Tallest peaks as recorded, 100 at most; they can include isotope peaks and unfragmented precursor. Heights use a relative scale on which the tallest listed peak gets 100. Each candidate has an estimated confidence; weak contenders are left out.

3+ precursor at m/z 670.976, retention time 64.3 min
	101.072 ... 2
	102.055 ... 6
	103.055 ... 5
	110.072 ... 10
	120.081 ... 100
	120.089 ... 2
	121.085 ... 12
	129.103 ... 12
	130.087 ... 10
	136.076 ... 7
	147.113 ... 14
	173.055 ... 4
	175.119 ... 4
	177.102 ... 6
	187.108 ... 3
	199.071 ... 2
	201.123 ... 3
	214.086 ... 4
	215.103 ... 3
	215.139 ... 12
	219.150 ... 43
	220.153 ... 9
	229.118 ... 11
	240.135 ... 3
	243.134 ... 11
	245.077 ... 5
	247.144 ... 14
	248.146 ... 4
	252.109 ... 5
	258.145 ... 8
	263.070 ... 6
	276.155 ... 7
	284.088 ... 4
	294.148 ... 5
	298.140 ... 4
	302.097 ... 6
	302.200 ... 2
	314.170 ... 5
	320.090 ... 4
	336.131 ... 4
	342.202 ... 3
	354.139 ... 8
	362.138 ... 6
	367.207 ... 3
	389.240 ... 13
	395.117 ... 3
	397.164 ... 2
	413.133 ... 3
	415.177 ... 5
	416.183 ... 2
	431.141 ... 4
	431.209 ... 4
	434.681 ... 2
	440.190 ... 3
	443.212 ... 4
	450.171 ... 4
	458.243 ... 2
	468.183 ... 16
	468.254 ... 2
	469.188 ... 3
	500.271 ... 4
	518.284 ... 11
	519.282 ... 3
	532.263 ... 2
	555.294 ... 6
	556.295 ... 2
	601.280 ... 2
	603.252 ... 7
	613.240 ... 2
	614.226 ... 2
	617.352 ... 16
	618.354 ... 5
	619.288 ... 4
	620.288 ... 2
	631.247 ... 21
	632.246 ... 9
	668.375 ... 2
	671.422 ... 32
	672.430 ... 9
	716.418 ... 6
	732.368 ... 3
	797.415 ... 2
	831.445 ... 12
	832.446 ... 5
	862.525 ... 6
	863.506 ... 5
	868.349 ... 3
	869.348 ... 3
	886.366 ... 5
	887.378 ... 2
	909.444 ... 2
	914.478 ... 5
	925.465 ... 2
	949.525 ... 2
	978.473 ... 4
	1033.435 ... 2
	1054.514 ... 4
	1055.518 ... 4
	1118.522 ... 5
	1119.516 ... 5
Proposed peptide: TDHNYPTGFM(ox)DVVELEK
P(correct): 99%
Molecular formula: C88H131N21O31S
Theoretical neutral mass: 2009.9041 Da
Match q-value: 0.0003
Protein match: 40S ribosomal protein S4 (PHATRDRAFT_17324, B7FNY3)
Species: Phaeodactylum tricornutum
Matched peaks: 102.055 E immonium, 110.072 H immonium, 120.081 F immonium, 121.085 F immonium iso1, 129.103 y1-H2O, 130.087 y1-NH3, 136.076 Y immonium, 147.113 y1, 187.108 int(DV-CO), 199.071 b2-H2O, 201.123 int(VE-CO), 215.103 int(DV), 215.139 int(EL-CO), 229.118 int(VE), 243.134 int(EL), 252.109 int(HN), 258.145 y2-H2O, 263.070 int(M(ox)D), 276.155 y2, 314.170 int(DVV), 336.131 b3-H2O, 342.202 int(VEL), 354.139 b3, 362.138 int(M(ox)DV), 389.240 y3, 415.177 b7^2, 434.681 b8-H2O^2, 440.190 a4, 443.212 int(DVVE), 450.171 b4-H2O, 468.183 b4, 469.188 b4 iso1, 500.271 y4-H2O, 518.284 y4, 603.252 a5, 613.240 b5-H2O, 614.226 b5-NH3, 617.352 y5, 618.354 y5 iso1, 631.247 b5, 632.246 b5 iso1, 716.418 y6, 831.445 y7, 832.446 y7 iso1, 868.349 b8-H2O, 869.348 b8-H2O iso1, 886.366 b8, 914.478 y8-CH4SO, 978.473 y8, 1033.435 b9

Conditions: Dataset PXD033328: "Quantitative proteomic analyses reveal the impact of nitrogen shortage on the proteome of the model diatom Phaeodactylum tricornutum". The sample material stems from Phaeodactylum tricornutum. The sample: strain: Pt1 CCMP2561; material: cells; time: 7 days. Digest: trypsin. Measured on Q Exactive HF (HCD).